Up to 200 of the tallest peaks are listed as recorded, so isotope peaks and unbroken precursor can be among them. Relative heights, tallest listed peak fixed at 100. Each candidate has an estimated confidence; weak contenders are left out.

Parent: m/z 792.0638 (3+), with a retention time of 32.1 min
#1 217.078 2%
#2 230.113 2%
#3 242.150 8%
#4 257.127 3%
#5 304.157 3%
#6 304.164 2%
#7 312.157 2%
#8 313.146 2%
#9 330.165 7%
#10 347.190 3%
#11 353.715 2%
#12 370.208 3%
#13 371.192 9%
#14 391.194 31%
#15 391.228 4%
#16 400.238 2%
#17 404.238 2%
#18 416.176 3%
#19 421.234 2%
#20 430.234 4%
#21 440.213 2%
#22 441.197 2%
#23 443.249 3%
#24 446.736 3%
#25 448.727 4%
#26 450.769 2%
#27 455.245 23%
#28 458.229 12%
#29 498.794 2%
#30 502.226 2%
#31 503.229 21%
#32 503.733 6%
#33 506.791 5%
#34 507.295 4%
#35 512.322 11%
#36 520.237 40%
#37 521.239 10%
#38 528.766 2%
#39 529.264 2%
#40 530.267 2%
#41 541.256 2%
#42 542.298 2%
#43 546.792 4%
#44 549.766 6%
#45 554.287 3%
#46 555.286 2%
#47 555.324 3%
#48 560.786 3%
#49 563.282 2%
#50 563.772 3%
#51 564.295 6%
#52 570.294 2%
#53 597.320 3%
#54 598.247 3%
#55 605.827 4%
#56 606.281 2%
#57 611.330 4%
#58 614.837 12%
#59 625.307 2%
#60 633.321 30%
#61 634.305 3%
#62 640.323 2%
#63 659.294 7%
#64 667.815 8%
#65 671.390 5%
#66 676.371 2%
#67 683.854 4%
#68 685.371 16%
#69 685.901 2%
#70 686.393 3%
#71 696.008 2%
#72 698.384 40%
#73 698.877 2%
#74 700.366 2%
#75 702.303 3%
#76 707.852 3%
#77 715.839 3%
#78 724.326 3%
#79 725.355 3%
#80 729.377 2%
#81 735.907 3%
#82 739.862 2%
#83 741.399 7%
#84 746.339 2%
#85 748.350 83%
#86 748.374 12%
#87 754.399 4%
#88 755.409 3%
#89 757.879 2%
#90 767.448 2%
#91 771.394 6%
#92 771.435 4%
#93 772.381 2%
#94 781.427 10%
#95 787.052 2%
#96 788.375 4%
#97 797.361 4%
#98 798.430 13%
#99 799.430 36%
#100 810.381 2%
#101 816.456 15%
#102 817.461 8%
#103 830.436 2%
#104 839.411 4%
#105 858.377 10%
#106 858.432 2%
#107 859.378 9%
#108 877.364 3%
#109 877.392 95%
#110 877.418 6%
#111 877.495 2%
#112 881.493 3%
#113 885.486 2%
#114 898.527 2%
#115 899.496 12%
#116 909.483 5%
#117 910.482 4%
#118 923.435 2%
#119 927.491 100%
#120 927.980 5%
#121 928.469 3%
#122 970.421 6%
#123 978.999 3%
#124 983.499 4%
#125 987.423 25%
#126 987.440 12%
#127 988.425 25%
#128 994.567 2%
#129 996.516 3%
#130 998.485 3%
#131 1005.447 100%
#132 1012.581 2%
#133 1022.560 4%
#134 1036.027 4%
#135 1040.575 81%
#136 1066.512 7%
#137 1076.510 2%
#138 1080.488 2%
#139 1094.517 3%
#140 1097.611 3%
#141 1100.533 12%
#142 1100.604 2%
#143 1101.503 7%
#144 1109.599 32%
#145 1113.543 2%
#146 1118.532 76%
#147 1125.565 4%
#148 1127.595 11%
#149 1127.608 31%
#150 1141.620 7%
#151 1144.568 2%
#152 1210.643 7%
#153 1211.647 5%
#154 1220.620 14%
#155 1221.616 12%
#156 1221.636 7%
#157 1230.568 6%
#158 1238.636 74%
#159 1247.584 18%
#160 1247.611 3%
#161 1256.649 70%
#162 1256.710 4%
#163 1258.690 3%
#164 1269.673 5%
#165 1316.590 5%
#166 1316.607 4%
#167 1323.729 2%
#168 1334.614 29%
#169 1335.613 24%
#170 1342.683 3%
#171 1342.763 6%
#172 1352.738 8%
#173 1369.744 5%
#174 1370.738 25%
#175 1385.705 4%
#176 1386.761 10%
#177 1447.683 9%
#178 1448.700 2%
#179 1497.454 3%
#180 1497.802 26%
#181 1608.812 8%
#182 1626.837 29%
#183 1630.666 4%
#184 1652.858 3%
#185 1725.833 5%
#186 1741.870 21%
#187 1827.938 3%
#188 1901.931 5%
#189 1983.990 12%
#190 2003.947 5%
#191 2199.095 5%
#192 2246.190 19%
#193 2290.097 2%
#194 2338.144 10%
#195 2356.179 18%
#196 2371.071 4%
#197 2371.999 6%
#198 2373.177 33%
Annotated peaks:
m/z 230.113: TQ internal
m/z 242.150: QI internal
m/z 304.157: y2
m/z 312.157: ISE-H2O internal
m/z 330.165: ISE internal
m/z 371.192: ELQ internal
m/z 391.194: y3
m/z 416.176: E[Carbamidomethyl]TQ internal
m/z 443.249: ISEL internal
m/z 455.245: b7-H2O++
m/z 458.229: QISE internal
m/z 502.226: y4-H2O
m/z 503.229: y8++
m/z 503.733: y8++ isotope
m/z 512.322: b4
m/z 520.237: y4
m/z 521.239: y4 isotope
m/z 529.264: LE[Carbamidomethyl]TQ internal
m/z 633.321: y5
m/z 659.294: y11-NH3++
m/z 667.815: y11++
m/z 676.371: b11-H2O++
m/z 685.371: b11++
m/z 698.384: b5
m/z 715.839: y12-NH3++
m/z 748.350: y6
m/z 771.435: a6
m/z 781.427: b6-H2O
m/z 788.375: y13++
m/z 799.430: b6
m/z 877.392: y7
m/z 899.496: a7
m/z 909.483: b7-H2O
m/z 910.482: b7-H2O isotope
m/z 923.435: y15-NH3++
m/z 927.491: b7
m/z 927.980: b15++
m/z 983.499: b16-H2O++
m/z 987.440: y8-H2O
m/z 1005.447: y8
m/z 1012.581: a8
m/z 1022.560: b8-H2O
m/z 1036.027: b17++
m/z 1040.575: b8
m/z 1100.533: b18++
m/z 1101.503: y9-NH3
m/z 1109.599: b9-H2O
m/z 1118.532: y9
m/z 1127.608: b9
m/z 1230.568: y10-NH3
m/z 1238.636: b10-H2O
m/z 1247.584: y10
m/z 1256.649: b10
m/z 1316.590: y11-H2O
m/z 1334.614: y11
m/z 1335.613: y11 isotope
m/z 1369.744: b11
m/z 1447.683: y12
m/z 1497.802: b12
m/z 1608.812: b13-H2O
m/z 1626.837: b13
m/z 1741.870: b14
m/z 1983.990: b16
What it could be: {"IRELE[Carbamidomethyl]TQISELQEDLESER": "moderate, 80%", "IRE[Carbamidomethyl]LETQISELQEDLESER": "very weak, 5%"}
From protein: Myosin-9 (Myh9, Q8VDD5); Protein's organism: Mus musculus; Observed mass: 2373.170 Da

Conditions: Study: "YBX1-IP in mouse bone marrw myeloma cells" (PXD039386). The sample originates from Mus musculus. Sample conditions: material: bone marrow myeloma cells; treatment: immunoprecipitation with anti-YBX1 antibody; extract: YBX1 immunoprecipitate, in-gel trypsin digest. The proteins underwent trypsin digestion. Acquisition: CID on Q Exactive HF.